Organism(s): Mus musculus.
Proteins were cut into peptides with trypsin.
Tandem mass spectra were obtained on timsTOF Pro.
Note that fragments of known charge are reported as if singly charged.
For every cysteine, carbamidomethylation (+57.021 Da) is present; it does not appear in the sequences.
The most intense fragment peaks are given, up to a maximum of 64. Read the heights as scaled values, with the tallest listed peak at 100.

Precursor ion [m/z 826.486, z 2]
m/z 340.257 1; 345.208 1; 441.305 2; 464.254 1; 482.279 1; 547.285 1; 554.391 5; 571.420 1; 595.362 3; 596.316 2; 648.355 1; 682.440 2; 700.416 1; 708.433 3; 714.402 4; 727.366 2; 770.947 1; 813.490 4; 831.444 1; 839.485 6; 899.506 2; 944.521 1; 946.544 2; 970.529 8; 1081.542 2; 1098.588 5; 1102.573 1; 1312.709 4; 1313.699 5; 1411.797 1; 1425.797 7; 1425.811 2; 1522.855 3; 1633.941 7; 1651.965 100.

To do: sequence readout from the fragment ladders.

The 2+ precursor at m/z 826.486 corresponds to a neutral mass of 1650.957 Da.

Here is the y series, read from the C-terminus and starting from water plus a proton (19.018):
y ion 345.208: +326.190 = a gap that this step does not resolve
y ion 482.279: +137.071 = H
y ion 595.362: +113.083 = L/I
y ion 708.433: +113.071 = L/I
y ion 839.485: +131.052 = M
y ion 970.529: +131.044 = M
y ion 1098.588: +128.059 = Q
y ion 1312.709: +214.121 = a gap that could be L/I + T
y ion 1425.797: +113.088 = L/I
From: last y ion; to: whole peptide (MH+); difference: 226.17 = maybe L/I + L/I

The b-ion series, read from the N-terminus, with a start of 1.007 (one proton):
b ion 340.257: +339.250 = a gap that this step does not resolve
b ion 554.391: +214.134 = a gap that could be L/I + T
b ion 682.440: +128.049 = Q
b ion 813.490: +131.050 = M
b ion 944.521: +131.031 = M

That gives [226.17]L[214.134]QMMLLH[326.190]; these steps do not settle the rest. L = Leu or Ile.

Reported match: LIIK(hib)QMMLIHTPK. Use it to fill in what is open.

LI weighs 226.168, for the gap of 226.17.
K(hib) weighs 214.132, for the gap of 214.134.
TPK weighs 326.195, for the gap of 326.190.
Total: 1650.956 Da calculated, 1650.957 Da from the precursor.

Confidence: 90%
Peak assignments: prec at 1651.965 | y8 at 970.529 | y11 at 1425.797 | y7 at 839.485 | b4 at 554.391 | y9 at 1098.588 | y10 at 1312.709 | b6 at 813.490 | y6 at 708.433 | y5 at 595.362 | b5 at 682.440 | y9-NH3 at 1081.542 | int. IIK(hib) at 441.305 | y3 at 345.208 | b3 at 340.257 | y4-H2O at 464.254 | y4 at 482.279 | y10-NH3++ at 648.355 | b7 at 944.521